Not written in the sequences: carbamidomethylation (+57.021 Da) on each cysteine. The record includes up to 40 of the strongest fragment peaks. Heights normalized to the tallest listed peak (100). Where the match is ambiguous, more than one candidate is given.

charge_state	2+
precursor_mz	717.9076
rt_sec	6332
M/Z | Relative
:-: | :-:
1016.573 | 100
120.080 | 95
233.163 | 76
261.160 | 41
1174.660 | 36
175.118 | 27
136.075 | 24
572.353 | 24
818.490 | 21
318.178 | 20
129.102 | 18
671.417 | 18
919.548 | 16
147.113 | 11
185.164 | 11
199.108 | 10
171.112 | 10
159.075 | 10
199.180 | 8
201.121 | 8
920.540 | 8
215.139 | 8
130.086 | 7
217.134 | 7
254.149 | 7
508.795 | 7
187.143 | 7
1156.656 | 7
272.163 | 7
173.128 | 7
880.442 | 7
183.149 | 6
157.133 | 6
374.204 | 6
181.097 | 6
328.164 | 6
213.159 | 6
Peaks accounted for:
1016.573 → y(9)+
120.080 → immonium F
233.163 → a(2)+
261.160 → b(2)+
1174.660 → y(11)+
175.118 → y(1)+
572.353 → y(5)+
818.490 → y(7)+
318.178 → b(3)+
671.417 → y(6)+
919.548 → y(8)+
199.108 → int(TP)
171.112 → int(LG)
159.075 → int(GT)
254.149 → int(LGT-H2O)
508.795 → y(9)++
1156.656 → y(11)-H2O+
272.163 → int(LGT)
181.097 → int(TP-H2O)
Suggested sequence: FLGTPTFVGNILR [very high]
Matched intensity: 77%; Cleavages seen: 8 of 12; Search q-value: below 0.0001; Order taken from the database: F1-L2, G9-L12

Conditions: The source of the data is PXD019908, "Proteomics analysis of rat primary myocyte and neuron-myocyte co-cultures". This sample is of Rattus norvegicus origin. Proteins were digested with trypsin. Acquisition was done on Q Exactive.